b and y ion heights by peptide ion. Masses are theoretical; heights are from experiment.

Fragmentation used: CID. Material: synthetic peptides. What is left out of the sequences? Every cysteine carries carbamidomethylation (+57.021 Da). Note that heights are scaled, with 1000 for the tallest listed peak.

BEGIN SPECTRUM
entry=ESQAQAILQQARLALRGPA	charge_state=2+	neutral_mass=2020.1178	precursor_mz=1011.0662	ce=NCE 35
400.230; 40 y4
416.178; 20 b4
513.314; 60 y5
526.820; 30 y10++
584.352; 80 y6
590.849; 10 y11++
615.273; 40 b6
647.391; 20 y12++
697.436; 130 y7
703.933; 20 y13++
728.357; 40 b7
739.452; 70 y14++
754.913; 10 b14++
803.481; 40 y15++
811.455; 40 b15++
839.000; 90 y16++
841.441; 30 b8
853.537; 30 y8
889.505; 260 b16++
903.029; 80 y17++
918.016; 180 b17++
924.574; 40 y9
946.545; 1000 y18++
966.542; 300 b18++
969.500; 30 b9
1052.632; 30 y10
1168.596; 20 b11
1180.691; 30 y11
1293.775; 40 y12
1324.697; 70 b12
1406.859; 20 y13
1437.781; 30 b13
1508.818; 60 b14
1605.955; 20 y15
1621.902; 60 b15
END SPECTRUM

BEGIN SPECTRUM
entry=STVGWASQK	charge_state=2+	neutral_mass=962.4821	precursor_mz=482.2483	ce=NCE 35
147.113; 50 y1
189.087; 220 b2
275.171; 30 y2
288.155; 60 b3
310.164; 10 y5++
345.177; 100 b4
362.203; 250 y3
388.208; 740 y7++
433.241; 450 y4
438.732; 70 y8++
531.256; 130 b5
602.293; 140 b6
619.320; 260 y5
676.341; 1000 y6
689.325; 20 b7
775.410; 740 y7
817.384; 100 b8
END SPECTRUM

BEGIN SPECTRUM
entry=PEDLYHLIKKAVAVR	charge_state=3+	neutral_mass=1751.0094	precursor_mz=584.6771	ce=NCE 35
175.119; 10 y1
227.103; 40 b2
322.216; 30 y6++
342.130; 90 b3
345.224; 40 y3
378.172; 50 b6++
386.264; 50 y7++
434.714; 70 b7++
442.806; 40 y8++
444.293; 80 y4
455.214; 30 b4
491.256; 20 b8++
499.348; 50 y9++
515.330; 250 y5
555.303; 60 b9++
567.877; 180 y10++
618.277; 30 b5
619.351; 110 b10++
643.425; 230 y6
649.409; 250 y11++
654.869; 50 b11++
704.403; 50 b12++
705.951; 230 y12++
739.922; 10 b13++
755.336; 140 b6
763.464; 1000 y13++
771.520; 130 y7
789.456; 50 b14++
827.986; 470 y14++
868.420; 60 b7
884.604; 80 y8
981.504; 90 b8
997.688; 30 y9
1109.599; 20 b9
END SPECTRUM

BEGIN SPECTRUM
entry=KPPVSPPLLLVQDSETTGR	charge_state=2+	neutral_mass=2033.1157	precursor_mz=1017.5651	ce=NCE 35
422.276; 20 b4
434.236; 20 y4
465.295; 10 b9++
509.308; 50 b5
650.310; 180 y6
666.362; 20 y12++
763.415; 100 y14++
765.337; 40 y7
800.951; 10 b15++
806.931; 20 y15++
816.498; 20 b8
893.396; 60 y8
904.991; 70 y17++
929.582; 30 b9
953.518; 1000 y18++
992.464; 60 y9
1042.666; 20 b10
1105.548; 50 y10
1141.734; 60 b11
1218.632; 30 y11
1384.820; 120 b13
1428.769; 60 y13
1525.822; 340 y14
1600.895; 20 b15
1612.854; 110 y15
1711.922; 60 y16
1808.975; 90 y17
END SPECTRUM

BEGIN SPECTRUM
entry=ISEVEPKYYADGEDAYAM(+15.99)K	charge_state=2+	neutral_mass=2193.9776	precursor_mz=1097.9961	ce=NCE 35
365.185; 59 y3
528.249; 118 y4
558.277; 118 b5
599.286; 412 y5
714.313; 118 y6
819.361; 647 y14++
834.375; 59 b15++
843.355; 118 y7
900.377; 1000 y8
933.417; 294 y16++
946.488; 235 b8
951.426; 177 b17++
997.938; 177 y17++
1015.404; 235 y9
1041.454; 118 y18++
1086.441; 177 y10
1109.551; 59 b9
1180.589; 118 b10
1249.504; 353 y11
1295.615; 765 b11
1412.568; 294 y12
1481.679; 118 b13
1596.706; 353 b14
1637.715; 706 y14
1667.744; 59 b15
1830.807; 118 b16
1901.844; 59 b17
END SPECTRUM

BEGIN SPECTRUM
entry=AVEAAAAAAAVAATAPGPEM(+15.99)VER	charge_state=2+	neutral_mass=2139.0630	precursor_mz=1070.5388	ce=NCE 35
655.341; 10 b8
726.378; 30 b9
776.361; 20 y6
797.415; 60 b10
833.382; 20 y7
896.484; 100 b11
930.435; 1000 y8
967.521; 140 b12
1001.472; 220 y9
1038.558; 200 b13
1102.520; 80 y10
1139.605; 120 b14
1173.557; 90 y11
1210.643; 70 b15
1244.594; 50 y12
1343.662; 20 y13
END SPECTRUM

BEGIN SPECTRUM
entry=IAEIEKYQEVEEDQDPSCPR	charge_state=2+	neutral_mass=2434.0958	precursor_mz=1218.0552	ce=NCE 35
556.298; 20 b5
616.287; 1000 y5
684.393; 20 b6
731.314; 40 y6
847.456; 80 b7
859.373; 190 y7
940.410; 80 y15++
974.400; 110 y8
975.515; 170 b8
1002.458; 20 b17++
1004.931; 60 y16++
1103.442; 110 y9
1104.557; 180 b9
1161.513; 10 y19++
1203.626; 70 b10
1232.485; 100 y10
1331.553; 90 y11
1332.668; 150 b11
1460.596; 80 y12
1461.711; 150 b12
1576.738; 90 b13
1588.654; 60 y13
1704.796; 20 b14
1751.718; 90 y14
1819.823; 230 b15
END SPECTRUM

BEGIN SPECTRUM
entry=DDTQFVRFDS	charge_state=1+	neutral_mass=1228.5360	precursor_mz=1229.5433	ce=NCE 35
607.236; 20 b5
862.405; 50 b7
999.489; 1000 y8
1009.474; 150 b8
1114.516; 450 y9
1124.501; 690 b9
END SPECTRUM

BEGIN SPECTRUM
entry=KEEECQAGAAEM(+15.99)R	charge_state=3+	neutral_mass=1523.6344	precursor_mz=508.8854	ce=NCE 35
175.119; 10 y1
258.145; 40 b2
261.621; 140 y4++
297.139; 120 y5++
322.154; 100 y2
325.650; 300 y6++
338.634; 30 b5++
361.169; 180 y7++
387.187; 70 b3
402.663; 270 b6++
425.198; 80 y8++
438.182; 970 b7++
451.197; 460 y3
466.693; 260 b8++
516.230; 80 b4
522.234; 770 y4
537.730; 490 b10++
569.734; 30 y10++
593.271; 280 y5
602.251; 60 b11++
634.256; 30 y11++
650.293; 1000 y6
676.261; 160 b5
698.777; 20 y12++
721.330; 230 y7
804.319; 200 b6
875.356; 280 b7
932.378; 60 b8
1003.415; 50 b9
END SPECTRUM

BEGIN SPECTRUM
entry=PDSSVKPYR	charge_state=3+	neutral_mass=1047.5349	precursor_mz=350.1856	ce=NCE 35
175.119; 50 y1
213.087; 70 b2
218.121; 270 y3++
282.169; 70 y4++
300.119; 130 b3
307.661; 10 b6++
331.703; 60 y5++
338.182; 180 y2
356.187; 20 b7++
375.219; 60 y6++
387.151; 80 b4
418.735; 390 y7++
435.235; 1000 y3
437.719; 40 b8++
476.248; 810 y8++
486.219; 90 b5
563.330; 40 y4
614.314; 20 b6
END SPECTRUM

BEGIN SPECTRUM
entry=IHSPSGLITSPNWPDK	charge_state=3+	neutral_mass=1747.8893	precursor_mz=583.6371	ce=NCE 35
251.150; 54 b2
338.182; 27 b3
346.690; 81 b7++
359.193; 459 y3
378.687; 135 y6++
403.232; 487 b8++
422.203; 270 y7++
435.235; 54 b4
453.756; 595 b9++
472.727; 595 y8++
497.272; 595 b10++
522.267; 297 b5
529.269; 216 y9++
545.272; 108 y4
579.289; 81 b6
602.820; 54 b12++
614.322; 27 y11++
659.315; 54 y5
692.373; 406 b7
695.859; 946 b13++
706.364; 54 y13++
744.386; 270 b14++
749.880; 81 y14++
756.367; 1000 y6
801.899; 81 b15++
805.457; 406 b8
818.410; 108 y15++
843.400; 459 y7
906.504; 81 b9
944.447; 487 y8
993.536; 54 b10
END SPECTRUM

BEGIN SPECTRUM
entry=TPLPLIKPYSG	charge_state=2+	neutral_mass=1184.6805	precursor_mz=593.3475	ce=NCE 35
199.108; 30 b2
312.192; 280 b3
389.229; 30 y7++
409.245; 20 b4
423.187; 60 y4
437.755; 300 y8++
494.297; 600 y9++
512.315; 40 b9++
522.329; 100 b5
542.824; 60 y10++
551.282; 140 y5
555.832; 40 b10++
635.413; 100 b6
664.366; 80 y6
763.508; 40 b7
777.451; 90 y7
874.503; 1000 y8
987.587; 80 y9
1023.624; 30 b9
END SPECTRUM